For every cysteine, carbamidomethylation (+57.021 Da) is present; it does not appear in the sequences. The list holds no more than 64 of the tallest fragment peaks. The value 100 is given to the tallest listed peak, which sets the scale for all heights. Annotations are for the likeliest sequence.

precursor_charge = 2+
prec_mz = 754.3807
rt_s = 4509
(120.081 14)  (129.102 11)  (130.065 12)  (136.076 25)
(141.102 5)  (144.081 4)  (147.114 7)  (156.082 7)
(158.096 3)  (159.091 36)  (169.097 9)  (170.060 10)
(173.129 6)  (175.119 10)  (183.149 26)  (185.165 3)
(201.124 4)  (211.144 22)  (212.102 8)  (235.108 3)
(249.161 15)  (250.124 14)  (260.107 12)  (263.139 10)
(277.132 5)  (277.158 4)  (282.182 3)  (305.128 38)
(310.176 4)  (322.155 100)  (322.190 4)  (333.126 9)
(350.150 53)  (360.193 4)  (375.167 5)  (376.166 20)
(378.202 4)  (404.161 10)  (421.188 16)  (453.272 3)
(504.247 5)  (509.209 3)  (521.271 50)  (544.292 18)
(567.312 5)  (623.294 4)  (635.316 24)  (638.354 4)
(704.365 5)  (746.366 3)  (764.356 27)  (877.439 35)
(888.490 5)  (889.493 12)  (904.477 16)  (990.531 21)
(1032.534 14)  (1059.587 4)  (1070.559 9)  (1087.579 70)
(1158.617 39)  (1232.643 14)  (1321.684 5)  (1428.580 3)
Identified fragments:
mz,ion
129.102,y1-H2O
136.076,imm(Y)
141.102,internal-AP-CO
147.114,y1
159.091,imm(W)
169.097,internal-AP
183.149,internal-PL-CO
211.144,internal-PL
212.102,internal-NP
235.108,internal-YA
282.182,internal-APL
310.176,y2
322.155,a2
350.150,b2
375.167,internal-PNY
421.188,b3
453.272,internal-PLIE
504.247,y4-NH3
521.271,y4
544.292,y9++
567.312,internal-PLIEN
635.316,y5
764.356,y6
877.439,y7
990.531,y8
1070.559,y9-NH3
1087.579,y9
1158.617,y10
1321.684,y11
First choice: WYAPLIENPNYK (almost certain)
PTMs: none | Bond coverage: 10 of 11 | Measured neutral mass: 1506.747 Da

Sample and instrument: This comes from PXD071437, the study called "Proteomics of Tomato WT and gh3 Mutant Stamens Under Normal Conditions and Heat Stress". The sample comes from Solanum lycopersicum. Proteins were digested with trypsin. Instrument for these spectra: Q Exactive.